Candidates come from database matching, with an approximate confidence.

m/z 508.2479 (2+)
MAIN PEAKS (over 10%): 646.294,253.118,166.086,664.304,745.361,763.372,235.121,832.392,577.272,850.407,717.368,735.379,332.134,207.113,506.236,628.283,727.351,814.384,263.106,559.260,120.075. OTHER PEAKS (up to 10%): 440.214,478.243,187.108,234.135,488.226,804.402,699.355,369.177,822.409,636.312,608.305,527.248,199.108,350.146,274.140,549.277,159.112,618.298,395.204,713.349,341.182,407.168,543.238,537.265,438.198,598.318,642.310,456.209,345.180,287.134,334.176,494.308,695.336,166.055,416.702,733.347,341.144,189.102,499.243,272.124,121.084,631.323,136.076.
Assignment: HPDGVASVSF
How sure: 0.99
Elemental formula: C45H66N12O15
Matched intensity: 79%
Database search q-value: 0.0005
Species: Homo sapiens
Order not shown by the fragments: H1-P2
Annotation: int SV-CO = 159.112, y1 = 166.086, int SV = 187.108, b2 = 235.121, y2 = 253.118, int DGV = 272.124, int SVS = 274.140, b3-H2O = 332.134, y3-H2O = 334.176, b3 = 350.146, int PDGV = 369.177, b4 = 407.168, b9-H2O(2+) = 416.702, int PDGVA = 440.214, a5 = 478.243, b5-H2O = 488.226, parent-H2O(2+) = 499.243, b5 = 506.236, int PDGVAS = 527.248, a6 = 549.277, b6-H2O = 559.260, b6 = 577.272, a7 = 636.312, b7-H2O = 646.294, b7 = 664.304, a8 = 735.379, b8-H2O = 745.361, b8 = 763.372, a9 = 822.409, b9-H2O = 832.392, b9 = 850.407

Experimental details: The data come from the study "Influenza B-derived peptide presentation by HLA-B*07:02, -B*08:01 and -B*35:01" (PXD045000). Origin (species): Homo sapiens. No protease digestion was performed before the peptides were measured. The data come from Q Exactive.